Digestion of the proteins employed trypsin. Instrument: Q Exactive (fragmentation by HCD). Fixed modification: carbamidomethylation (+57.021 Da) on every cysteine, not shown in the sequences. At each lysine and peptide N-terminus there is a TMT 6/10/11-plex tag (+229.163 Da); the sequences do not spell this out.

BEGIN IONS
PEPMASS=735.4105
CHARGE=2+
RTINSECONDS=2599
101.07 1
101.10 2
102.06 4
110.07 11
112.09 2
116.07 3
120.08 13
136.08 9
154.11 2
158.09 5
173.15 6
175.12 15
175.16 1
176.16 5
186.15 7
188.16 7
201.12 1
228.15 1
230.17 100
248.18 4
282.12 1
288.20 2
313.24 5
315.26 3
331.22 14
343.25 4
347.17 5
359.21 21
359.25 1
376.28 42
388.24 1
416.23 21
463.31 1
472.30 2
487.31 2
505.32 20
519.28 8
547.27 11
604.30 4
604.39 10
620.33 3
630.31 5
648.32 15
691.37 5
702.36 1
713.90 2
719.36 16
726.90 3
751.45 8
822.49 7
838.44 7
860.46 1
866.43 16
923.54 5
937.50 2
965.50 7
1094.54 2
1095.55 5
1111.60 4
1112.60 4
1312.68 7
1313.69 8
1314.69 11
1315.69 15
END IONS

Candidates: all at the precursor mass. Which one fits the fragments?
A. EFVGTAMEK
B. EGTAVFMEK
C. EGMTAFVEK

Pick C, EGMTAFVEK.

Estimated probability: 99%
Assignments: 376.28 -> y1 +K | 505.32 -> y2 +E | 604.39 -> y3 +V | 751.45 -> y4 +F | 822.49 -> y5 +A | 923.54 -> y6 +T | 1111.60 -> y8 +GM | 359.21 -> b1 +E | 416.23 -> b2 +G | 547.27 -> b3 +M | 648.32 -> b4 +T | 719.36 -> b5 +A | 866.43 -> b6 +F | 965.50 -> b7 +V | 1094.54 -> b8 +E | 359.25 -> y1-17 | 487.31 -> y2-18 | 630.31 -> b4-18 | 331.22 -> a1 | 388.24 -> a2 | 519.28 -> a3 | 620.33 -> a4 | 691.37 -> a5 | 838.44 -> a6 | 937.50 -> a7 | 102.06 -> imm. E | 120.08 -> imm. F | 230.17 -> cleaved tag | 1112.60 -> y8 13C